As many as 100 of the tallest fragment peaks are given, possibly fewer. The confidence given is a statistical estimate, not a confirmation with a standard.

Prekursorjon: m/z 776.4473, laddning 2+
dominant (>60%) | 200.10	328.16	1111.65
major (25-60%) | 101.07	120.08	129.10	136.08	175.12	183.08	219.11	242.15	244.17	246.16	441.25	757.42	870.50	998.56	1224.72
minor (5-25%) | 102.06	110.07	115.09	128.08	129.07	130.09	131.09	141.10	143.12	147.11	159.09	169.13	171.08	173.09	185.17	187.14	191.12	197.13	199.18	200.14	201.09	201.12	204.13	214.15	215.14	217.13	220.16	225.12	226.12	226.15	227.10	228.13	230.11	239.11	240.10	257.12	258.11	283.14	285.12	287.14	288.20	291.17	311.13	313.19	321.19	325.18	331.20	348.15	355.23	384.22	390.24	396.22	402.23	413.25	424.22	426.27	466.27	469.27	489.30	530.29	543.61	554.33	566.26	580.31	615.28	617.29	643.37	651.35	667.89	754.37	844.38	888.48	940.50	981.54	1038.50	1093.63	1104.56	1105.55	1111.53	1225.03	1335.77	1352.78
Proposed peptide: AQQIIQLNIQASPK
Conf.: confident, 99%
Also possible: nothing close
Monoisotopic mass: 1550.8780 Da; Bonds covered: 12 of 13; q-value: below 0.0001; Protein match: Tapasin-related protein (TAPBPL, Q9BX59); Taxon: Homo sapiens; Measured neutral mass: 1550.880 Da; Order not shown by the fragments: A1-Q2
Labelled peaks:
147.11 → y1 +K
244.17 → y2 +P
331.20 → y3 +S
402.23 → y4 +A
530.29 → y5 +Q
643.37 → y6 +I
757.42 → y7 +N
870.50 → y8 +L
998.56 → y9 +Q
1111.65 → y10 +I
1224.72 → y11 +I
1352.78 → y12 +Q
200.10 → b2 +AQ
328.16 → b3 +Q
441.25 → b4 +I
554.33 → b5 +I
129.10 → y1-H2O
130.09 → y1-NH3
226.15 → y2-H2O
313.19 → y3-H2O
384.22 → y4-H2O
981.54 → y9-NH3
1093.63 → y10-H2O
1335.77 → y12-NH3
667.89 → y12-H2O²⁺
183.08 → b2-NH3
311.13 → b3-NH3
424.22 → b4-NH3
413.25 → a4
200.14 → internal-LN-CO
214.15 → internal-QI-CO
228.13 → internal-LN
242.15 → internal-QI
257.12 → internal-QQ
287.14 → internal-QAS
355.23 → internal-QII
469.27 → internal-IQLN
101.07 → imm. Q

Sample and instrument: The sample was sourced from Homo sapiens. Conditions of this sample: material: lung tissue, laser capture microdissected; clinical group: non-fibrotic control. Proteolysis was carried out with trypsin. Which instrument and fragmentation? Q Exactive HF and HCD.